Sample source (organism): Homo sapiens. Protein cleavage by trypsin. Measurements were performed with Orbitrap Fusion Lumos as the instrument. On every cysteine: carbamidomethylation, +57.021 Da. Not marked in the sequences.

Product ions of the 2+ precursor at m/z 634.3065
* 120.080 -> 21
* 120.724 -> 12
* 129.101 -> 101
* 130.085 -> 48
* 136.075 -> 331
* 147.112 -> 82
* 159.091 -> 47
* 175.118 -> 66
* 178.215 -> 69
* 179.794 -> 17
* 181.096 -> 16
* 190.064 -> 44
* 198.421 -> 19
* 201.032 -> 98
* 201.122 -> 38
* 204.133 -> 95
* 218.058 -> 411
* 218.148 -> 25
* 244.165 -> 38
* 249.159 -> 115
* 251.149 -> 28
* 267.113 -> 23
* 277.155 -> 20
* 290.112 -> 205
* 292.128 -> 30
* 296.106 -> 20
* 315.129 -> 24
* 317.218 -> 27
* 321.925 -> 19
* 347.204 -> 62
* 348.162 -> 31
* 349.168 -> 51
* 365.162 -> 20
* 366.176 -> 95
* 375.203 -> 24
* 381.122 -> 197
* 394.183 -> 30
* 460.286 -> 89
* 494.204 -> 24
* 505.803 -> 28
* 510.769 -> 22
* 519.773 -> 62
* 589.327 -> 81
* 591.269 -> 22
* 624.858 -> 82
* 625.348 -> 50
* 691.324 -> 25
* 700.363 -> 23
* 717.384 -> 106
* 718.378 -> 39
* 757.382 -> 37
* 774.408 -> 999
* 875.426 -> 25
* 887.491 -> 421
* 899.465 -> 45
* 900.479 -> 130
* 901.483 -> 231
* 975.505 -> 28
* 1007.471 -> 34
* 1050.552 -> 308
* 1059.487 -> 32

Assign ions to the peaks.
{"136.075": "imm. Y", "175.118": "y1", "190.064": "a2", "218.058": "b2", "249.159": "int. YI-CO", "277.155": "int. YI", "315.129": "int. GQE", "347.204": "y3", "381.122": "b3", "460.286": "y4", "494.204": "b4", "589.327": "y5", "700.363": "y6-NH3", "717.384": "y6", "757.382": "y7-NH3", "774.408": "y7", "887.491": "y8", "1050.552": "y9"}

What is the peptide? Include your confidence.
GCYIGQELTAR - secure, 99%

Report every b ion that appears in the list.
b2, b3 and b4.

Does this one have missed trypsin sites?
None present.